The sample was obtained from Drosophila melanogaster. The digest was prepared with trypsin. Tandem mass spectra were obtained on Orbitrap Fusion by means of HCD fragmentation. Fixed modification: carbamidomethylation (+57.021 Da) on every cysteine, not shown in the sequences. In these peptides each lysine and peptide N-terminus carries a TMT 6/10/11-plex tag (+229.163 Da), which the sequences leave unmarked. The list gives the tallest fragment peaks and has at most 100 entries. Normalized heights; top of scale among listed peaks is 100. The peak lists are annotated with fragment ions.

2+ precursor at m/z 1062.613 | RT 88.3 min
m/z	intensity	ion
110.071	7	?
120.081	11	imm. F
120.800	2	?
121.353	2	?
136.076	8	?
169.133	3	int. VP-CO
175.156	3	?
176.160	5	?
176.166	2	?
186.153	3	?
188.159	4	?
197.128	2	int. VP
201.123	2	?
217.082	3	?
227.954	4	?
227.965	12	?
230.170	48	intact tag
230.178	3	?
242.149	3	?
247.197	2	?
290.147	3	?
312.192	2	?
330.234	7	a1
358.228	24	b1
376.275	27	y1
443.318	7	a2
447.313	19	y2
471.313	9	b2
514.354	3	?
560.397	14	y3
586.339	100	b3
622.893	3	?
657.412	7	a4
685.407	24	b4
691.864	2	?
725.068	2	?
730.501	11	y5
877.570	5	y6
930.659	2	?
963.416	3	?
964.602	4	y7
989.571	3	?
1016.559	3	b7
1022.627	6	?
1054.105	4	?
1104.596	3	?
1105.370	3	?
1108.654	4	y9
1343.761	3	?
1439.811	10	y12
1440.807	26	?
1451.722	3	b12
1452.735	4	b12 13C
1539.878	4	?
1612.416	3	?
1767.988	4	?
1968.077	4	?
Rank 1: QIDVPSFSGSFGILAK
Match confidence: secure, 99%
Other candidates: n/a
Formula: C93[13C]8H160N20[15N]2O27 | Backbone bonds with an ion: 12 of 15 | Protein: ATP synthase F(1) complex subunit delta, mitochondrial (ATPsyndelta, Q9W2X6) | Organism: Drosophila melanogaster | Neutral mass: 2123.211 Da